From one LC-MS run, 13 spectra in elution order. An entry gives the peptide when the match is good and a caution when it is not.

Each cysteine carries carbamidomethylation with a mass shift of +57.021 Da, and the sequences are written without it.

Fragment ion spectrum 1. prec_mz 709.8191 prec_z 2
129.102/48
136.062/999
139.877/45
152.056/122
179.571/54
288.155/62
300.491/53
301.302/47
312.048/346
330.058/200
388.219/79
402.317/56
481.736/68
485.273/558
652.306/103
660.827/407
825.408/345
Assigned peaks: y4 388.219, y5 485.273, b3 288.155, y1-H2O 129.102, y9-H3PO4 825.408, y10-H3PO4²⁺ 481.736, b7-H3PO4 652.306, parent-H3PO4²⁺ 660.827
Likeliest peptide: SSIAHSS[Phospho]PSPPGSK [tentative, 40%]; alternatively SSIAHSSPS[Phospho]PPGSK [doubtful, 25%]; alternatively SSIAHS[Phospho]SPSPPGSK [doubtful, 20%]
Species: Homo sapiens

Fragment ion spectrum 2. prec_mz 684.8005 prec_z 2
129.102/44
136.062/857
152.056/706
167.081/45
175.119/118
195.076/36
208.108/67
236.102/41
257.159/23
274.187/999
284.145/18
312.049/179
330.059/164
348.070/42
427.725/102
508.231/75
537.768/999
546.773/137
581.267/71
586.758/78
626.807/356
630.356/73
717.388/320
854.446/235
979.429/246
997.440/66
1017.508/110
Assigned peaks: y1 175.119, y2 274.187, y5 630.356, y6 717.388, y7 854.446, y7²⁺ 427.725, y8 1017.508, y2-NH3 257.159, b9-H3PO4 997.440
Likeliest peptide: S[Phospho]SPYHSQLDVR [tentative, 55%]; alternatively SS[Phospho]PYHSQLDVR [tentative, 40%]
Species: Homo sapiens

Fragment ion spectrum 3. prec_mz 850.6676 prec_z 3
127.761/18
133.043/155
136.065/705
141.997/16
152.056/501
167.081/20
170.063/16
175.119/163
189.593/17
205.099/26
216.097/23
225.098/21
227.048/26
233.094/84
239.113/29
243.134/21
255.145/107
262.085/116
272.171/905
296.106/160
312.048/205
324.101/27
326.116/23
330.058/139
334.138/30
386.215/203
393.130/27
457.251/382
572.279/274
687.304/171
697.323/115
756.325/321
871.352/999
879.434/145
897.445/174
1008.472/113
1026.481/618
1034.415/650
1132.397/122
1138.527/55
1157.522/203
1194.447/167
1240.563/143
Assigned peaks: y1 175.119, y2 272.171, y3 386.215, y4 457.251, y5 572.279, y6 687.304, y9 1132.397, b7 697.323, b9 897.445, b10 1026.481, b11 1157.522, y2-NH3 255.145, y7-H3PO4 756.325, y8-H3PO4 871.352, y9-H3PO4 1034.415, y10-H3PO4 1194.447, b9-H2O 879.434, b10-H2O 1008.472, b12-H2O 1240.563, internal-MT-CO 205.099, internal-SQ 216.097, internal-HS 225.098, internal-MT 233.094, internal-TH 239.113, internal-LE 243.134, internal-TC 262.085, internal-CY-CO 296.106, internal-CY 324.101, imm C(cam) 133.043
Likeliest peptide: GSQVTHSSLEMTCYDS[Phospho]DDANPR [confident, 99%]
Precursor error: -1.0 ppm; Species: Homo sapiens

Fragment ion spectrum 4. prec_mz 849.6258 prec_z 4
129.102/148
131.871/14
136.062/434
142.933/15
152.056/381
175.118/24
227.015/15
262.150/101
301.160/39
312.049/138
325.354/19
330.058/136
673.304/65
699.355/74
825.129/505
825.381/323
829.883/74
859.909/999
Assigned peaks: y1 175.118, y2 262.150, y12²⁺ 673.304, y15²⁺ 859.909, b3 301.160, parent-H3PO4⁴⁺ 825.129, parent-H3PO4⁴⁺ M+1 825.381
Likeliest peptide: GSRPMS[Phospho]MYETGSGQKPYLPMGEASRPEESR [doubtful, 20%]; alternatively GSRPMSMY[Phospho]ETGSGQKPYLPMGEASRPEESR [doubtful, 15%]; alternatively GSRPMSMYETGS[Phospho]GQKPYLPMGEASRPEESR [doubtful, 10%]; alternatively GSRPMSMYET[Phospho]GSGQKPYLPMGEASRPEESR [doubtful, 10%]

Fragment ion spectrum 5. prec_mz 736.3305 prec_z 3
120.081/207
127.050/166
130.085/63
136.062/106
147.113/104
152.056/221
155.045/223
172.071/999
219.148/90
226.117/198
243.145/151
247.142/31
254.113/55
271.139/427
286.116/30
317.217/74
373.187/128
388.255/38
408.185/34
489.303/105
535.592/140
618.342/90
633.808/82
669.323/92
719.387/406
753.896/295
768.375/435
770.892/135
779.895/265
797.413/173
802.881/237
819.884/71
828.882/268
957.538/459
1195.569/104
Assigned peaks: y1 147.113, y3 317.217, y4 388.255, y5 489.303, y6 618.342, y9 957.538, y11 1195.569, y12²⁺ 633.808, y13²⁺ 669.323, y15²⁺ 768.375, b2 172.071, b3 271.139, y1-NH3 130.085, y15-H3PO4²⁺ 719.387, y16-H3PO4²⁺ 802.881, b2-NH3 155.045, b3-NH3 254.113, a3 243.145, internal-VF-CO 219.148, internal-VF 247.142, imm F 120.081
Likeliest peptide: GNVFSS[Phospho]PTAAGT[Phospho]PNKETAGLK [fairly confident, 95%]
Precursor error: -0.5 ppm; Species: Homo sapiens

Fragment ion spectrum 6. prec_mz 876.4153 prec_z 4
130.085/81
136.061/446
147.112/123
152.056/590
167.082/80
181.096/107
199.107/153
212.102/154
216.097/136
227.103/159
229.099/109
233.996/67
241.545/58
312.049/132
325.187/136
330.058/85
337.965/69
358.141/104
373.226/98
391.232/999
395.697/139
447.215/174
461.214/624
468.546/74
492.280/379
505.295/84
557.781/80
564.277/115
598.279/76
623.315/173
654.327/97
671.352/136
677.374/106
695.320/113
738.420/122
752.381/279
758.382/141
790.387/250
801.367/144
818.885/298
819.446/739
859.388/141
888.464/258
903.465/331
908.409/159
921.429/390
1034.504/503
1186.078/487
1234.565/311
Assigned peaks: y1 147.112, y3 391.232, y4 492.280, y5 623.315, y7 819.446, y14²⁺ 801.367, y16²⁺ 908.409, b2 229.099, b3 358.141, b8 921.429, b8²⁺ 461.214, b9 1034.504, y1-NH3 130.085, y8-H3PO4 888.464, y14-H3PO4²⁺ 752.381, y22-H3PO4²⁺ 1186.078, internal-TP-H2O 181.096, internal-TP 199.107, internal-PN 212.102, internal-SQ 216.097, internal-PE 227.103, internal-LPN 325.187
Likeliest peptide: MPEANQLHLPNLNSQVDSPSSEKS[Phospho]PVMTPFK [leaning, 70%]; alternatively MPEANQLHLPNLNSQVDS[Phospho]PSSEKSPVMTPFK [doubtful, 15%]
Species: Homo sapiens

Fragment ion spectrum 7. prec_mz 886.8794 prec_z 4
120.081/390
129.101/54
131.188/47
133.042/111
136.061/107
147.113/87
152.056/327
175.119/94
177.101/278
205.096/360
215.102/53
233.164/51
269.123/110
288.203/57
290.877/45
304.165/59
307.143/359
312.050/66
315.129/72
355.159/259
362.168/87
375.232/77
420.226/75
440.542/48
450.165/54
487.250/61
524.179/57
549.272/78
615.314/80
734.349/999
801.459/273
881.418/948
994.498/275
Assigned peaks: y1 147.113, y2 307.143, y3 420.226, y4 549.272, y6 734.349, y7 881.418, y8 994.498, b2 205.096, b3 304.165, y1-H2O 129.101, a2 177.101, internal-GQE 315.129, internal-PAGE 355.159, imm F 120.081, imm C(cam) 133.042
Likeliest peptide: GFVPAGES[Phospho]SSEAGGENYKDADECLLFGQEICK [doubtful, 30%]; alternatively GFVPAGESS[Phospho]SEAGGENYKDADECLLFGQEICK [doubtful, 25%]; alternatively GFVPAGESSS[Phospho]EAGGENYKDADECLLFGQEICK [doubtful, 25%]; alternatively GFVPAGESSSEAGGENY[Phospho]KDADECLLFGQEICK [doubtful, 5%]
Species: Homo sapiens

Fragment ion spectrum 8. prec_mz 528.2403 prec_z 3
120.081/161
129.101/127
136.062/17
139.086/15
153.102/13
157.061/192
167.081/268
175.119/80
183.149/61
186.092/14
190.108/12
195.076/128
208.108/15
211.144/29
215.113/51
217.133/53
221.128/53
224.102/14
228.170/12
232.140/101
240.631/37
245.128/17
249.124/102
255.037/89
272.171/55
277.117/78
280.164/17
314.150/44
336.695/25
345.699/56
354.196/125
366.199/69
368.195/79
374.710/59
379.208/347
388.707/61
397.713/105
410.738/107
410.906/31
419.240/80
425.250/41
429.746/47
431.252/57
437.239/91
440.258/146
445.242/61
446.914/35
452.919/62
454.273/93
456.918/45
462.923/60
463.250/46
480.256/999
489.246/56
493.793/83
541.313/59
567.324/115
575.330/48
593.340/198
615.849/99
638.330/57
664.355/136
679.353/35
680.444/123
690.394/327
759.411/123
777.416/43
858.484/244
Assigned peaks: y1 175.119, y2 232.140, y3 379.208, y3²⁺ 190.108, y4 480.256, y4²⁺ 240.631, y5 593.340, y6 690.394, y6²⁺ 345.699, b2 255.037, y2-NH3 215.113, y5-H2O 575.330, y6-H2O²⁺ 336.695, y7-H3PO4 759.411, y8-H3PO4 858.484, y8-H3PO4²⁺ 429.746, y9-H3PO4²⁺ 493.793, y10-H3PO4²⁺ 567.324, y11-H3PO4²⁺ 615.849, b2-H3PO4 157.061, internal-PL-CO 183.149, internal-PL 211.144, internal-PF-CO 217.133, internal-TF-CO 221.128, internal-KV 228.170, internal-PF 245.128, internal-TF 249.124, imm F 120.081
Likeliest peptide: SS[Phospho]PFKVS[Phospho]PLTFGR [fairly confident, 85%]; alternatively S[Phospho]SPFKVS[Phospho]PLTFGR [doubtful, 15%]
Precursor error: -0.2 ppm; Species: Homo sapiens

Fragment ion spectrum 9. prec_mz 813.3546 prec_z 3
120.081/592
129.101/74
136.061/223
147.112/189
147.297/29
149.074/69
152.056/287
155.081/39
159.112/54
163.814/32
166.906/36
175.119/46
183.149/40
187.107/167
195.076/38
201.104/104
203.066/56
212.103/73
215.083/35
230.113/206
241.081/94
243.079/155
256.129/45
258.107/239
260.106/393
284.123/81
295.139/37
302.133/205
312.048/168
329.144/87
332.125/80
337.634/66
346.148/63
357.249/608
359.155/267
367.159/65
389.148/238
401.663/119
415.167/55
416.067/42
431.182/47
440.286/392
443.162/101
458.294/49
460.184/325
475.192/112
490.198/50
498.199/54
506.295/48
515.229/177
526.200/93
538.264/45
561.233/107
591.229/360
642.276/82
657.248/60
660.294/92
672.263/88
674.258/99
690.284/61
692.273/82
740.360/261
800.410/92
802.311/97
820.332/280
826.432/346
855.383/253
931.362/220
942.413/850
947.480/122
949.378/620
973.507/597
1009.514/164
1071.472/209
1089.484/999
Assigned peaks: y1 147.112, y3 357.249, y4 538.264, y6 740.360, y7 855.383, y8 942.413, y9 1089.484, b2 260.106, b3 389.148, b4 460.184, b5 591.229, b6 692.273, b7 820.332, b8 949.378, y1-H2O 129.101, y4-H3PO4 440.286, y9-H2O 1071.472, b2-NH3 243.079, b4-NH3 443.162, b6-H2O 674.258, b8-H2O 931.362, internal-VS-CO 159.112, internal-VS 187.107, internal-SD 203.066, internal-TQ-H2O 212.103, internal-TQ 230.113, internal-QE 258.107, internal-VSD-H2O 284.123, internal-VSD 302.133, internal-QEA 329.144, internal-EAM 332.125, internal-TQE 359.155, internal-MTQE 490.198, imm F 120.081
Likeliest peptide: MQEAMTQEVSDVFSDTTT[Phospho]PIK [fairly confident, 95%]
Precursor error: -0.4 ppm; Species: Homo sapiens

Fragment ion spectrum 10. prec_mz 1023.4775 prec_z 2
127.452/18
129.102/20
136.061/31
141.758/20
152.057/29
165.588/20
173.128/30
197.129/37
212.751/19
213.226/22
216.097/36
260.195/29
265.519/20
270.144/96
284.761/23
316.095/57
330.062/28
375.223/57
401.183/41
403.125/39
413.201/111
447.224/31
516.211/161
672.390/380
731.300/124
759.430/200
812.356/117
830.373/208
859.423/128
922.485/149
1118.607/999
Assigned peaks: y2 260.195, y3 375.223, y6 672.390, y8 922.485, y10 1118.607, y1-H2O 129.102, b3-H3PO4 270.144, b4-H3PO4 401.183, b5-H3PO4 516.211, b7-H3PO4 731.300, b8-H3PO4 830.373, a2 173.128, internal-VP 197.129, internal-SQ 216.097, internal-PSID 413.201, internal-PVYS 447.224
Likeliest peptide: SLS[Phospho]MDSQVPVYSPSIDLK [tentative, 50%]; alternatively S[Phospho]LSMDSQVPVYSPSIDLK [tentative, 40%]; alternatively SLSMDS[Phospho]QVPVYSPSIDLK [doubtful, 5%]
Species: Homo sapiens

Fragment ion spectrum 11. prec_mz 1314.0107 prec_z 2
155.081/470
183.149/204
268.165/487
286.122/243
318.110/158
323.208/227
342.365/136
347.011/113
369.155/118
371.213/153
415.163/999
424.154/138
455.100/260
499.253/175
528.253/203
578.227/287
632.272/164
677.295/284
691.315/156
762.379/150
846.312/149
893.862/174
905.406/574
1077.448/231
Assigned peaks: b3 268.165, b5 528.253, b6 691.315, b8 905.406, b10 1077.448, a2 183.149, internal-PGM 286.122, internal-GME 318.110, internal-PGME 415.163, internal-MEY 424.154, internal-PGMEY 578.227, internal-PGMEYV 677.295
Likeliest peptide: LPGMEYVDGDFQCHTFDSS[Phospho]NVE [doubtful, 25%]; alternatively LPGMEYVDGDFQCHTFDS[Phospho]SNVE [doubtful, 20%]; alternatively LPGMEYVDGDFQCHT[Phospho]FDSSNVE [doubtful, 10%]

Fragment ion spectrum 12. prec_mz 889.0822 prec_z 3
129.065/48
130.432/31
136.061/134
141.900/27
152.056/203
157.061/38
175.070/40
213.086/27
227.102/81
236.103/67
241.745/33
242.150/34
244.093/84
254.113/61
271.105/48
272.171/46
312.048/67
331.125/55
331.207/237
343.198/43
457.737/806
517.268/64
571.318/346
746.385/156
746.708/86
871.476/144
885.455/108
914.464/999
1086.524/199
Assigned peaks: y3 331.207, y5 517.268, y9 914.464, y9²⁺ 457.737, y11 1086.524, y17²⁺ 885.455, b2 175.070, b2-H2O 157.061, b3-H2O 244.093, b4-H3PO4 331.125, internal-DP 213.086, internal-PE 227.102, internal-LQ 242.150, internal-LQT 343.198
Likeliest peptide: SSSS[Phospho]PELQTLQDILGDPGDKADVGR [tentative, 55%]; alternatively SSS[Phospho]SPELQTLQDILGDPGDKADVGR [doubtful, 25%]; alternatively SS[Phospho]SSPELQTLQDILGDPGDKADVGR [doubtful, 5%]
Species: Homo sapiens

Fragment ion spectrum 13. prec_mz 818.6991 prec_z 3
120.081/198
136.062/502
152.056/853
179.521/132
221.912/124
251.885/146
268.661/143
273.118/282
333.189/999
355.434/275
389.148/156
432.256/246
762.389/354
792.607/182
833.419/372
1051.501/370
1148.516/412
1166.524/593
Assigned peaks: y3 333.189, y4 432.256, b3 389.148, y7-H3PO4 762.389, y8-H3PO4 833.419, y10-H3PO4 1051.501, y11-H3PO4 1166.524, internal-SGQ 273.118, imm F 120.081
Likeliest peptide: LCDFGVSGQLIDSMANS[Phospho]FVGTR [fairly confident, 90%]
Precursor error: -0.1 ppm

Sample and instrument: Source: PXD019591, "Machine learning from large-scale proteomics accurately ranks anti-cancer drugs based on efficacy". The sample analysed here came from Homo sapiens. Sample conditions: material: cancer cell line. The protein sample was treated with trypsin for digestion. The instrument used was Q Exactive Plus.